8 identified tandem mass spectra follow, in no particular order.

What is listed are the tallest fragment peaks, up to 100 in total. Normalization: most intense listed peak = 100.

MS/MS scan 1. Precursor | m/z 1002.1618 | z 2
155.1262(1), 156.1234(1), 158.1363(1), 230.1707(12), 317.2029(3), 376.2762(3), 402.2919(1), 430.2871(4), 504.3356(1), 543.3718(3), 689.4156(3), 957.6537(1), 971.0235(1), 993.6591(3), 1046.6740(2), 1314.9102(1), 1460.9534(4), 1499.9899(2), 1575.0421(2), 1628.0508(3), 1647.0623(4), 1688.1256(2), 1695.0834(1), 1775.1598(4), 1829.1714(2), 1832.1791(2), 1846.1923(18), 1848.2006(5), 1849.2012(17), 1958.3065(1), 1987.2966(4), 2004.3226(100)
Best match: [TMT6plex]-SLIGK[TMT6plex]K[TMT6plex]GQQK[TMT6plex] (99%)
Explained intensity: 20%
Fragment ions: 230.1707 (cleaved tag), 317.2029 (b1+), 376.2762 (y1+), 402.2919 (a2+), 430.2871 (b2+), 504.3356 (y2+), 543.3718 (b3+), 689.4156 (y4+), 957.6537 (b5+), 1046.6740 (y5+), 1314.9102 (b6+), 1460.9534 (y7+), 1499.9899 (b8+), 1628.0508 (b9+)

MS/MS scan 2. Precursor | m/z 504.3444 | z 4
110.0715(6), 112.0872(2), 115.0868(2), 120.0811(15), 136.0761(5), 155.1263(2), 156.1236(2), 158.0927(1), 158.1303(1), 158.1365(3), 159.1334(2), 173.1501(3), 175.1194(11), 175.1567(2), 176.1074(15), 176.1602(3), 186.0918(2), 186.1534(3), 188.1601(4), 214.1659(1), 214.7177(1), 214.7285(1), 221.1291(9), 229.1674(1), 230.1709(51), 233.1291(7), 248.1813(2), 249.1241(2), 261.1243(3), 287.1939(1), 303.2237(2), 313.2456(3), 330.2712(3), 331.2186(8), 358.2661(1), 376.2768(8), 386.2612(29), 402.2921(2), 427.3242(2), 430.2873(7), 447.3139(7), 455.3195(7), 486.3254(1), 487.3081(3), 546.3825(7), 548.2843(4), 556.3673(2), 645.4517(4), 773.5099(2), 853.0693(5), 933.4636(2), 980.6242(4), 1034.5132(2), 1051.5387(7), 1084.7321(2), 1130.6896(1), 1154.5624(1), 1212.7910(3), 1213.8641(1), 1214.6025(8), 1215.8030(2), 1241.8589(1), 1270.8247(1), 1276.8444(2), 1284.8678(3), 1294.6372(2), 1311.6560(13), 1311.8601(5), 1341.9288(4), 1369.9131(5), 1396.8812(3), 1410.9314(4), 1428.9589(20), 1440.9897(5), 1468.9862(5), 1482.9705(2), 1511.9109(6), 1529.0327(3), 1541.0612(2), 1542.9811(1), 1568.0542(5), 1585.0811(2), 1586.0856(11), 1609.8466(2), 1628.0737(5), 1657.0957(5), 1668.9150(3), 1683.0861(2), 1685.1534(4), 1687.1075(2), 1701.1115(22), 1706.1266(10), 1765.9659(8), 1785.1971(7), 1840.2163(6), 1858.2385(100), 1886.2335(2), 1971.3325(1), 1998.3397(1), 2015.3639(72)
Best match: [TMT6plex]-TVPK[TMT6plex]K[TMT6plex]QVVAK[TMT6plex] (90%)
Explained intensity: 19%; Protein match: Nucleolar and coiled-body phosphoprotein 1 (NOLC1, Q14978); Location: 242-251
Fragment ions: 230.1709 (cleaved tag), 303.2237 (a1+), 331.2186 (b1+), 358.2661 (y1-H2O+), 376.2768 (y1+), 402.2921 (a2+), 430.2873 (b2+), 447.3139 (y2+), 546.3825 (y3+), 645.4517 (y4+), 773.5099 (y5+), 1213.8641 (a5+), 1241.8589 (b5+), 1341.9288 (a6+), 1369.9131 (b6+), 1440.9897 (a7+), 1468.9862 (b7+), 1568.0542 (b8+), 1585.0811 (y8+)

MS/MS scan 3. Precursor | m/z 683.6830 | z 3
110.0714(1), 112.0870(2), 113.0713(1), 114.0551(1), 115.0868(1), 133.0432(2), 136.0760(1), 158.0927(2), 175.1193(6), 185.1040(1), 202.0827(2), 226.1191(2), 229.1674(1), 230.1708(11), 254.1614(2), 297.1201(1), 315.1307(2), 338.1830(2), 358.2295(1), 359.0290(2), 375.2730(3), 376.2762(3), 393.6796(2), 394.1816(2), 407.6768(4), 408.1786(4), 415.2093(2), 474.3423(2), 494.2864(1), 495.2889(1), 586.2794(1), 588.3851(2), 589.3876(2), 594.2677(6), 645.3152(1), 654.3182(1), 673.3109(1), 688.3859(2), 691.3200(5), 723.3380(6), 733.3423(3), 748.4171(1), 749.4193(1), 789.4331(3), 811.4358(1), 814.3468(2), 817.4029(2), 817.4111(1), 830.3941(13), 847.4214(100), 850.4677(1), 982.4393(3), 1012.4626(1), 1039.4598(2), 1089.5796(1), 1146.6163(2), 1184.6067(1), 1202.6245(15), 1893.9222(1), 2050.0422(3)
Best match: [Acetyl]-ASNVTNK[TMT6plex]TDPRSMNSR (90%)
Explained intensity: 68%; Protein match: Heterogeneous nuclear ribonucleoproteins C1/C2 (HNRNPC, P07910); Location: 2-17
Fragment ions: 112.0870 (imm R-NH3), 114.0551 (b1+), 158.0927 (y1-NH3+), 175.1193 (y1+), 202.0827 (int. SN), 230.1708 (cleaved tag), 254.1614 (int. PR), 297.1201 (b3-H2O+), 315.1307 (b3+), 415.2093 (y7-H2O++), 586.2794 (int. PRSMN), 594.2677 (y5+), 673.3109 (int. PRSMNS), 688.3859 (int. NK[TMT6plex]TD), 733.3423 (y6-NH3+), 830.3941 (y7-NH3+), 847.4214 (y7+), 1184.6067 (b9-H2O+), 1202.6245 (b9+)

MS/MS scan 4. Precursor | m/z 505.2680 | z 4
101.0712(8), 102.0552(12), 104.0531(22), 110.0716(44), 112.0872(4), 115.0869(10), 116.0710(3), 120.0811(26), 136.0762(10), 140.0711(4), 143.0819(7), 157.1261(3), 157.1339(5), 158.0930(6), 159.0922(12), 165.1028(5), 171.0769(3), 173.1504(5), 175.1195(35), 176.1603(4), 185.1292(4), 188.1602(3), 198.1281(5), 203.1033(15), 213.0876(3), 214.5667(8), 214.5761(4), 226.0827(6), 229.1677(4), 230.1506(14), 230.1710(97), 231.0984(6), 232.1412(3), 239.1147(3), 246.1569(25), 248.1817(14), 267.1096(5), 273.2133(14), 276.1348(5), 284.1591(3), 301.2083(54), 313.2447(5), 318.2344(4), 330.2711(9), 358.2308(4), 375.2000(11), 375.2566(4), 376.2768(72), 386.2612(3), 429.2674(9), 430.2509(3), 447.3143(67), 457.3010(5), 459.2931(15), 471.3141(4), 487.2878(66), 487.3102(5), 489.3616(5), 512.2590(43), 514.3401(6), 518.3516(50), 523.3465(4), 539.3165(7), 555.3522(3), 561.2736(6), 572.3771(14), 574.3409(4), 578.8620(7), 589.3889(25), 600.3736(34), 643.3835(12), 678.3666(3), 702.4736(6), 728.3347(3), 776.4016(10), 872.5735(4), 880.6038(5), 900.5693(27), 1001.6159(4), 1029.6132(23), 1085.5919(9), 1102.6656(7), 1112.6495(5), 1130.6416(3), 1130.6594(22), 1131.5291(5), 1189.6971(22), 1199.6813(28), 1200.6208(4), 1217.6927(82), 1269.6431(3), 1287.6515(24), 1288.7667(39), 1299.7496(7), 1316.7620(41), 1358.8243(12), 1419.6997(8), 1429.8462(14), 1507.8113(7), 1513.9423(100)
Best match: [TMT6plex]-AWLMSDK[TMT6plex]TDHEAR (99%)
Explained intensity: 36%; Protein match: Mannosyl-oligosaccharide 1,2-alpha-mannosidase IB (MAN1A2, O60476); Location: 408-420
Fragment ions: 102.0552 (imm E), 104.0531 (imm M), 110.0716 (imm H), 112.0872 (imm R-NH3), 158.0930 (y1-NH3+), 159.0922 (imm W), 175.1195 (y1+), 230.1710 (cleaved tag), 246.1569 (y2+), 273.2133 (a1+), 301.2083 (b1+), 375.2000 (y3+), 459.2931 (a2+), 487.2878 (b2+), 512.2590 (y4+), 572.3771 (a3+), 574.3409 (int. DK[TMT6plex]T), 600.3736 (b3+), 728.3347 (y6+), 1085.5919 (y7+), 1200.6208 (y8+), 1269.6431 (y9-H2O+), 1287.6515 (y9+)

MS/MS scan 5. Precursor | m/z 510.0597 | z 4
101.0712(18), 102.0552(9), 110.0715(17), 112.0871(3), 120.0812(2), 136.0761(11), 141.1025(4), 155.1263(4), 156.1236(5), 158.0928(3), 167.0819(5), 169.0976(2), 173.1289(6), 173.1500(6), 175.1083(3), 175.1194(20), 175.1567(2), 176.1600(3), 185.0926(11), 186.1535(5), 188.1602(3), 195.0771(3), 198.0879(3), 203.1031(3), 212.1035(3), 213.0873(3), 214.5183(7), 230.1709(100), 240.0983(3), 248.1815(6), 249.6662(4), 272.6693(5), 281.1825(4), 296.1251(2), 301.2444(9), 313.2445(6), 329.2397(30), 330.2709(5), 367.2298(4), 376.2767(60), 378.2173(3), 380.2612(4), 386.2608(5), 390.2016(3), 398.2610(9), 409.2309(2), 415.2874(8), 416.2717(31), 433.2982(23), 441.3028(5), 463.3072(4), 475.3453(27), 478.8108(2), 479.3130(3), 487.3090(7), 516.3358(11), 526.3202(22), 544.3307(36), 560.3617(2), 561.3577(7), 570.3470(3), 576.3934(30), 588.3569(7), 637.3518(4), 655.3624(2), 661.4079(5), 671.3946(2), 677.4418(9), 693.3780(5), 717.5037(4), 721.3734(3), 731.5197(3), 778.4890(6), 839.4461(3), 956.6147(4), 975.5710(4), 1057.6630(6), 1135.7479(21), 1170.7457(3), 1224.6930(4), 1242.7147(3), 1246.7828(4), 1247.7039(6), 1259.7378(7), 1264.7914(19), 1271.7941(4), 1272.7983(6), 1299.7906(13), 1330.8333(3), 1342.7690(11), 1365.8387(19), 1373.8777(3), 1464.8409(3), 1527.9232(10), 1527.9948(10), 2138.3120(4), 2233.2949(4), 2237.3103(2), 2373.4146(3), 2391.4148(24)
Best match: [TMT6plex]-VSQQTEK[TMT6plex]TTTVK[TMT6plex] (99%)
Explained intensity: 59%; Protein match: Programmed cell death protein 5 (PDCD5, O14737); Location: 99-110
Fragment ions: 101.0712 (imm Q), 102.0552 (imm E), 175.1083 (int. TT-CO), 185.0926 (int. TT-H2O), 203.1031 (int. TT), 230.1709 (cleaved tag), 301.2444 (a1+), 329.2397 (b1+), 376.2767 (y1+), 398.2610 (b2-H2O+), 416.2717 (b2+), 475.3453 (y2+), 487.3090 (int. EK[TMT6plex]), 516.3358 (a3+), 526.3202 (b3-H2O+), 544.3307 (b3+), 560.3617 (int. K[TMT6plex]TT), 570.3470 (int. TEK[TMT6plex]-H2O), 576.3934 (y3+), 588.3569 (int. TEK[TMT6plex]), 655.3624 (b4-NH3+), 661.4079 (int. K[TMT6plex]TTT), 677.4418 (y4+), 778.4890 (y5+), 1135.7479 (y6+), 1242.7147 (b7-NH3+), 1246.7828 (y7-H2O+), 1259.7378 (b7+), 1264.7914 (y7+), 1342.7690 (b8-H2O+), 1365.8387 (y8+)

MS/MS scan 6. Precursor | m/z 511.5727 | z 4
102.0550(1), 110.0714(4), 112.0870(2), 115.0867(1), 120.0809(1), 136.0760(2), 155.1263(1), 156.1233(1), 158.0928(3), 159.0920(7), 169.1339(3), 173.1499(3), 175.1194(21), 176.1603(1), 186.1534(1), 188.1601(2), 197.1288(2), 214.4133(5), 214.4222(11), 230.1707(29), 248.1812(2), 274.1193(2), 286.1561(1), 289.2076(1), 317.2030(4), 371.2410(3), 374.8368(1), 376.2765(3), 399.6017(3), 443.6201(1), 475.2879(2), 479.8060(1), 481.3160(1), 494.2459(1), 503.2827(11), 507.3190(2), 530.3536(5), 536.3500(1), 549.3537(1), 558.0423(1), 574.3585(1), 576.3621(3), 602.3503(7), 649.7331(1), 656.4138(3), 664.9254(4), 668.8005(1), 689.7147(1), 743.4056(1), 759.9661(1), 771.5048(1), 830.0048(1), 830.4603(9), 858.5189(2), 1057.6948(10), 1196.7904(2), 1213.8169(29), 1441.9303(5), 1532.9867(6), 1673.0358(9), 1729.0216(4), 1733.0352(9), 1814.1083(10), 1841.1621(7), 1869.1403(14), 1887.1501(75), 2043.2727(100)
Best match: [TMT6plex]-SWVIDQK[TMT6plex]K[TMT6plex]PVR (99%)
Explained intensity: 56%; Protein match: Obg-like ATPase 1 (OLA1, Q9NTK5); Location: 191-201
Fragment ions: 112.0870 (imm R-NH3), 158.0928 (y1-NH3+), 159.0920 (imm W), 175.1194 (y1+), 230.1707 (cleaved tag), 289.2076 (a1+), 317.2030 (b1+), 371.2410 (y3+), 443.6201 (y7+++), 475.2879 (a2+), 481.3160 (y8+++), 503.2827 (b2+), 507.3190 (precursor-NH3++++), 574.3585 (a3+), 576.3621 (y10+++), 602.3503 (b3+), 656.4138 (y7-NH3++), 664.9254 (y7++), 830.4603 (b5+), 1196.7904 (y6-NH3+), 1213.8169 (y6+), 1441.9303 (y8+), 1673.0358 (b8+), 2043.2727 (precursor+)

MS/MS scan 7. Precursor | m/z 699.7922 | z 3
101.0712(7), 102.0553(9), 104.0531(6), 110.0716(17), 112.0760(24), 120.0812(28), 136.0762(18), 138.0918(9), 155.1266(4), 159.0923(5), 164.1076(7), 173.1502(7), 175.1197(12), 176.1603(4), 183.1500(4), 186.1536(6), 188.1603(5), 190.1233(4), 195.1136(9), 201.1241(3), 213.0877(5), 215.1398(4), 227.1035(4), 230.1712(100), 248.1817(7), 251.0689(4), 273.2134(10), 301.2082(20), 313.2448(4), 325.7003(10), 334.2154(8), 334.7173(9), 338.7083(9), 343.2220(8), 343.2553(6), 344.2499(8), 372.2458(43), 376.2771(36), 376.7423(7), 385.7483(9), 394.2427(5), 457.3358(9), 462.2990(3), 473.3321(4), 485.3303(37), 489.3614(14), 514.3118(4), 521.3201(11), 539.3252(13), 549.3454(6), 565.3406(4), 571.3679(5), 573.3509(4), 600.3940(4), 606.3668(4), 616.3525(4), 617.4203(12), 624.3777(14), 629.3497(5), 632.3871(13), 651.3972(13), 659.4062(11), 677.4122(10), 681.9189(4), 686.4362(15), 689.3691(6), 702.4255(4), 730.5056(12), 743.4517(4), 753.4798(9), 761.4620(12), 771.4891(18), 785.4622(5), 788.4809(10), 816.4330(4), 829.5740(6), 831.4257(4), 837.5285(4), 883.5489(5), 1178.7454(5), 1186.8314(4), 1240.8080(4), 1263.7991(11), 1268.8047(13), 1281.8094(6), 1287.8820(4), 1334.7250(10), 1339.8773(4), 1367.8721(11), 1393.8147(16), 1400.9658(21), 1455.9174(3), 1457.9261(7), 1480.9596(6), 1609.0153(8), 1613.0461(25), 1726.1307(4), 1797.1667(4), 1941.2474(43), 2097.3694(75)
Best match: [TMT6plex]-AALPDLTK[TMT6plex]VIQLK[TMT6plex] (99%)
Explained intensity: 45%; Protein match: DnaJ homolog subfamily C member 3 (DNAJC3, Q13217); Location: 89-101
Fragment ions: 101.0712 (imm Q), 230.1712 (cleaved tag), 273.2134 (a1+), 301.2082 (b1+), 344.2499 (a2+), 372.2458 (b2+), 376.2771 (y1+), 457.3358 (a3+), 485.3303 (b3+), 489.3614 (y2+), 600.3940 (y3-NH3+), 617.4203 (y3+), 730.5056 (y4+), 829.5740 (y5+), 883.5489 (int. PDLTK[TMT6plex]V), 1186.8314 (y6+), 1240.8080 (a8+), 1268.8047 (b8+), 1287.8820 (y7+), 1339.8773 (a9+), 1367.8721 (b9+), 1400.9658 (y8+), 1480.9596 (b10+), 1609.0153 (b11+), 1613.0461 (y10+), 1726.1307 (y11+), 1797.1667 (y12+), 2097.3694 (precursor+)

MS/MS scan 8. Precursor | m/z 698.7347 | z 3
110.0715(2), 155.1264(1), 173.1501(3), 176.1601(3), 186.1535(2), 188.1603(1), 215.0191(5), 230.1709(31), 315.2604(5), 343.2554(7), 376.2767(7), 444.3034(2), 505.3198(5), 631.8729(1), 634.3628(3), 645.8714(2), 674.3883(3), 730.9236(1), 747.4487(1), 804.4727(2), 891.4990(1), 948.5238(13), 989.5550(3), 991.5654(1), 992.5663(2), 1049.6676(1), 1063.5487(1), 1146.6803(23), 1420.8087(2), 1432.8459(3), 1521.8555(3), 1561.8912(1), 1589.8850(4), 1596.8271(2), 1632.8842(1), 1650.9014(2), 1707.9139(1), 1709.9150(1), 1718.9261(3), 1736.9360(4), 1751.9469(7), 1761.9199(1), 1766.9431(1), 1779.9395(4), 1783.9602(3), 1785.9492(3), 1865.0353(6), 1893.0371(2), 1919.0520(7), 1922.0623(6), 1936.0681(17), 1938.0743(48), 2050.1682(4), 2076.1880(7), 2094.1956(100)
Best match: [TMT6plex]-LTETK[TMT6plex]DGSGLEEK[TMT6plex] (99%)
Explained intensity: 62%; Protein match: Nuclear autoantigenic sperm protein (NASP, P49321); Location: 401-413
Fragment ions: 230.1709 (cleaved tag), 315.2604 (a1+), 343.2554 (b1+), 376.2767 (y1+), 444.3034 (b2+), 505.3198 (y2+), 634.3628 (y3+), 645.8714 (b8++), 674.3883 (b4+), 730.9236 (b10++), 747.4487 (y4+), 804.4727 (y5+), 891.4990 (y6+), 948.5238 (y7+), 1063.5487 (y8+), 1146.6803 (b6+), 1420.8087 (y9+), 1521.8555 (y10+), 1561.8912 (a11+), 1589.8850 (b11+), 1632.8842 (y11-H2O+), 1650.9014 (y11+), 1718.9261 (b12+), 1751.9469 (y12+), 2094.1956 (precursor+)

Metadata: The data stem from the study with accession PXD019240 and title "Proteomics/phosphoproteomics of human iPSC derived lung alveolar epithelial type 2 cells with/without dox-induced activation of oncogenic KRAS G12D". Sample organism: Homo sapiens. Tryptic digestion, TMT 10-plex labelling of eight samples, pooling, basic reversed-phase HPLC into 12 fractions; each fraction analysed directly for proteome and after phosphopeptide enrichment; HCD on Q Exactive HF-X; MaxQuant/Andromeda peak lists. Proteins were subjected to digestion with trypsin. The peptides were measured on Q Exactive HF-X. The software merged each recognised isotope cluster into one peak at charge 1.